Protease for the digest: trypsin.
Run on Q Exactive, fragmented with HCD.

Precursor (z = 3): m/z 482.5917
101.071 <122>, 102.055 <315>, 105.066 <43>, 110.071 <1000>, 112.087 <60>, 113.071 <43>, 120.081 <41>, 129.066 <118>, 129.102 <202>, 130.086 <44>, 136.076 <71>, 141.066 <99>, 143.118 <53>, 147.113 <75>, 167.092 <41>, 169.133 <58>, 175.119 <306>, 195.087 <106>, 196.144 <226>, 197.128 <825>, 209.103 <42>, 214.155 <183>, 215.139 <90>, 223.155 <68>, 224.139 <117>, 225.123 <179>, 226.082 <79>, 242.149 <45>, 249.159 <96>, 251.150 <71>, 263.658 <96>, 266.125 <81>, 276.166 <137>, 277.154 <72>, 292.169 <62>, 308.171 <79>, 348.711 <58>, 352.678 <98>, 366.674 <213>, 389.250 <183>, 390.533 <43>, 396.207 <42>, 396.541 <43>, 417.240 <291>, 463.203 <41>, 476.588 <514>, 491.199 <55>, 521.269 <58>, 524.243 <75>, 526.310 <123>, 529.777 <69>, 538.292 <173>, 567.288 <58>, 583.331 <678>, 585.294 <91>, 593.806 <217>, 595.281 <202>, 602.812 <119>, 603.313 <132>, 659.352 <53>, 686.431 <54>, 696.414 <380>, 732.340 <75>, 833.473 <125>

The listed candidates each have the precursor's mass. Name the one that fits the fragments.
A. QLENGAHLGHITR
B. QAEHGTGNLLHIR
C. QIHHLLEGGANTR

A: QLENGAHLGHITR.

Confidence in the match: secure
Interpreted peaks: 101.071 a1; 102.055 imm(E); 110.071 imm(H); 112.087 imm(R-NH3); 129.066 int GA; 167.092 int GH-CO; 175.119 y1; 195.087 int GH; 197.128 int IT-H2O; 209.103 int AH; 214.155 a2; 215.139 int IT; 223.155 int HL-CO; 224.139 b2-H2O; 225.123 b2-NH3; 242.149 b2; 251.150 int HL; 263.658 y4++; 266.125 int GAH; 276.166 y2; 292.169 y5++; 308.171 int HLG; 348.711 y6++; 366.674 b7-H2O++; 389.250 y3; 417.240 y7++; 476.588 p-H2O+++; 524.243 b5-H2O; 526.310 y4; 529.777 y10-NH3++; 538.292 y10++; 583.331 y5; 593.806 y11-H2O++; 595.281 b6-H2O; 602.812 y11++; 603.313 y11++ iso1; 659.352 y12++; 696.414 y6; 732.340 b7-H2O; 833.473 y7